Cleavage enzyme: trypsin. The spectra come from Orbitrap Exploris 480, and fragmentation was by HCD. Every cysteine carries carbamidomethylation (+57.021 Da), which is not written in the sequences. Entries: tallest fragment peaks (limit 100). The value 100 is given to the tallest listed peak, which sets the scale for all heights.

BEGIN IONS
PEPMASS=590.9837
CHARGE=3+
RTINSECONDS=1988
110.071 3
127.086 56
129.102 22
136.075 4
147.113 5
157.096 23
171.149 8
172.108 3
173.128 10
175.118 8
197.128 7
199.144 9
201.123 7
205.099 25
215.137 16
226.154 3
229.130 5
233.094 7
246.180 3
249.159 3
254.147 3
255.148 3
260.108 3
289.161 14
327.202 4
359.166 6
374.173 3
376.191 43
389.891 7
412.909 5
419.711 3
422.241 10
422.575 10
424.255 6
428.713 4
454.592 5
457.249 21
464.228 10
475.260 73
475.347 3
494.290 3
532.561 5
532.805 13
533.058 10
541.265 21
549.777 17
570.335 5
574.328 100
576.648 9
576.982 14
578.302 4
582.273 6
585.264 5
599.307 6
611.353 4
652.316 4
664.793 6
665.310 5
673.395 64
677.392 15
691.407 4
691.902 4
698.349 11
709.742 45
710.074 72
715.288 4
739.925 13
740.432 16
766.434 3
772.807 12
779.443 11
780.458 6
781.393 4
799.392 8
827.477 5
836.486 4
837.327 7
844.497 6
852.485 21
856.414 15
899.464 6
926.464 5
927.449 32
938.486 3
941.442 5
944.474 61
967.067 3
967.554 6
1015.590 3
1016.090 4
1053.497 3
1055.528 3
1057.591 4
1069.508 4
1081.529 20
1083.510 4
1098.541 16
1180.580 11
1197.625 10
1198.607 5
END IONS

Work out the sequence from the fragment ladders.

The precursor ion at m/z 590.9837 carries charge 3+, so its neutral mass is 1769.929 Da.

y fragments, read from the C-terminus, starting with one water and one proton (19.018):
y1 175.118: +156.100 = R
y 289.161: +114.043 = possibly N, or G + G
y 376.191: +87.030 = S
y 475.260: +99.069 = V
y 574.328: +99.068 = V
y 673.395: +99.067 = V
y 844.497: +171.102 = K(+43.01)
How far from the last y ion to MH+? 926.44 = unidentified residues

b ladder from the N-terminus, baseline proton = 1.007:
b 359.166: +358.159 = unidentified residues
b 585.264: +226.098 = a gap that could be E + P
b 698.349: +113.085 = L/I
b 799.392: +101.043 = T
b 856.414: +57.022 = G
b 927.449: +71.035 = A
b 1098.541: +171.092 = K(+43.01)
b 1197.625: +99.084 = V

Partial sequence: {358.159}{226.098}LTGAK(+43.01)VVVS{114.043}R. L = Leu or Ile.

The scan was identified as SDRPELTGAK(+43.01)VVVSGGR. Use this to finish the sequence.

358.159 = SDR (calculated 358.160)
226.098 = PE (calculated 226.095)
114.043 = GG (calculated 114.043)
Total: 1769.938 Da calculated, 1769.929 Da from the precursor.

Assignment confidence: very likely
Fragment assignments: y1+ at 175.118, y3+ at 289.161, y4+ at 376.191, y5+ at 475.260, y6+ at 574.328, y7+ at 673.395, y8+ at 844.497, b3+ at 359.166, b5+ at 585.264, b6+ at 698.349, b7+ at 799.392, b8+ at 856.414, b8++ at 428.713, b9+ at 927.449, b9++ at 464.228, b10+ at 1098.541, b10++ at 549.777, b11+ at 1197.625, b11++ at 599.307, y5-H2O+ at 457.249, y5-H2O++ at 229.130, y8-NH3+ at 827.477, b10-NH3+ at 1081.529, b10-NH3++ at 541.265, b11-NH3+ at 1180.580, VV-CO internal at 171.149, LT-H2O internal at 197.128, VV internal at 199.144, LT internal at 215.137